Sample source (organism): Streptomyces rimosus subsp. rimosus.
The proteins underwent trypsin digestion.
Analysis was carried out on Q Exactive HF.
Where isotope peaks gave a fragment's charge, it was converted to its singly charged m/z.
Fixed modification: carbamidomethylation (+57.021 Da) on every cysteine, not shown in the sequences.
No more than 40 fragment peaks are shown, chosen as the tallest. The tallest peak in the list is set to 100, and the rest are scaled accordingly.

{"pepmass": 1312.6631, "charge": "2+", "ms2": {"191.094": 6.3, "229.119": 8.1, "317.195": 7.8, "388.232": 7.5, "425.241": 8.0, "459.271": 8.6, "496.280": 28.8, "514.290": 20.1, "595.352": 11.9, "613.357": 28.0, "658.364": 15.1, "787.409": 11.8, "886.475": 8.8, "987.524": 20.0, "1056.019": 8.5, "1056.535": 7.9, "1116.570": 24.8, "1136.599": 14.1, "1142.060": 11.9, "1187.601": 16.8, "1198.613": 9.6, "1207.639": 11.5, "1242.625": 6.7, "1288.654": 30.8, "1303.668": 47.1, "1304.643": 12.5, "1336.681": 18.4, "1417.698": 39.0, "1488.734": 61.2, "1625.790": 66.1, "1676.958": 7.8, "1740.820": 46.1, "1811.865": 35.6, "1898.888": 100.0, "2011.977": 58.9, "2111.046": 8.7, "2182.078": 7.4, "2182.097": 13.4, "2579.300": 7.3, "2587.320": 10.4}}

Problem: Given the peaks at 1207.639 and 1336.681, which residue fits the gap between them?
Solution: Measured gap 129.042 versus residue mass 129.043: a match to glutamate (E).

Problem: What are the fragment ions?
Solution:
* 317.195 = y3 +AAR
* 388.232 = y4 +A
* 459.271 = y5 +A
* 658.364 = y7 +QA
* 787.409 = y8 +E
* 886.475 = y9 +V
* 987.524 = y10 +T
* 1116.570 = y11 +E
* 1187.601 = y12 +A
* 1288.654 = y13 +T
* 1417.698 = y14 +E
* 1488.734 = y15 +A
* 1625.790 = y16 +H
* 1740.820 = y17 +D
* 1811.865 = y18 +A
* 1898.888 = y19 +S
* 2011.977 = y20 +L
* 2111.046 = y21 +V
* 1056.019 = y21^2
* 2182.078 = y22 +A
* 1142.060 = y23^2 +T
* 1198.613 = y24^2 +L
* 229.119 = b2 +EV
* 514.290 = b5 +LTA
* 613.357 = b6 +V
* 1136.599 = b11
* 1207.639 = b12 +A
* 1336.681 = b13 +E
* 425.241 = b4-H2O
* 496.280 = b5-H2O
* 595.352 = b6-H2O
* 1303.668 = p-H2O^2

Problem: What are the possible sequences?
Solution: {"EVLTAVLSADHAETAETVEQAAAAAR": "near certain, 99%"}

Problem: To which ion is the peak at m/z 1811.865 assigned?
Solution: The peak at m/z 1811.865 is the ion y18, which here means the last 18 residues (ADHAETAETVEQAAAAAR), charge 1+.

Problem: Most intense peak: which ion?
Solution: Identity of m/z 1898.888: y19 - the last 19 residues (SADHAETAETVEQAAAAAR), charge 1+.

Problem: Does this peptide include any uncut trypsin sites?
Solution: No missed cleavages.

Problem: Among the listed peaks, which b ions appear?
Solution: b2, b5, b6, b11, b12 and b13.